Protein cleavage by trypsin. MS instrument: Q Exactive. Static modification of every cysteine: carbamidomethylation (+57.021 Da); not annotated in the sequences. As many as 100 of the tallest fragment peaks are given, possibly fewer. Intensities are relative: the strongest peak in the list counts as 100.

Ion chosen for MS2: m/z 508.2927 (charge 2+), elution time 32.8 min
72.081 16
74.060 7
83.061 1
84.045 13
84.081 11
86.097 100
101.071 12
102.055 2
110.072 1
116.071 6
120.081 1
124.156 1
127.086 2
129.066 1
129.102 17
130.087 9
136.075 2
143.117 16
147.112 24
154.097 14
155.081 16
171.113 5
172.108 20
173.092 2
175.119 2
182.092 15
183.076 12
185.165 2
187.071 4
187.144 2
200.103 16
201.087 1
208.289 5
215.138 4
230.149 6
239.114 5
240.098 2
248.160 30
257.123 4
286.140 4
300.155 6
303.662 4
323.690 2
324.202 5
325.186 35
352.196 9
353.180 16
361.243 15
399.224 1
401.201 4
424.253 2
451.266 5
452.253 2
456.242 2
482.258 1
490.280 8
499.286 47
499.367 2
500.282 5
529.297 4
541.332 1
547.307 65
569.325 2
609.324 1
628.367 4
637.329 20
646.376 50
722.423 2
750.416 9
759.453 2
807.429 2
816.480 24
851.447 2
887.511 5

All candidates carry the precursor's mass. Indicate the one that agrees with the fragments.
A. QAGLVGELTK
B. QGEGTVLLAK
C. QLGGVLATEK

Option A.

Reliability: 99%
Fragment matches: 147.112 is y1 +K, 248.160 is y2 +T, 361.243 is y3 +L, 547.307 is y5 +GE, 646.376 is y6 +V, 323.690 is y6++, 759.453 is y7 +L, 816.480 is y8 +G, 887.511 is y9 +A, 200.103 is b2 +QA, 257.123 is b3 +G, 129.102 is y1-H2O, 130.087 is y1-NH3, 230.149 is y2-H2O, 529.297 is y5-H2O, 628.367 is y6-H2O, 182.092 is b2-H2O, 183.076 is b2-NH3, 239.114 is b3-H2O, 240.098 is b3-NH3, 352.196 is b4-H2O, 353.180 is b4-NH3, 451.266 is b5-H2O, 452.253 is b5-NH3, 637.329 is b7-H2O, 750.416 is b8-H2O, 101.071 is a1, 172.108 is a2, 499.286 is prec-H2O++, 129.066 is AG internal, 143.117 is GL-CO internal, 171.113 is GL internal, 187.071 is GE internal, 187.144 is LT-CO internal, 215.138 is LT internal, 286.140 is VGE internal, 300.155 is GEL internal, 399.224 is LVGE internal, 401.201 is GELT internal, 72.081 is imm V, 74.060 is imm T, 84.045 is imm E-H2O, 84.081 is imm K-NH3, 86.097 is imm L/I, 102.055 is imm E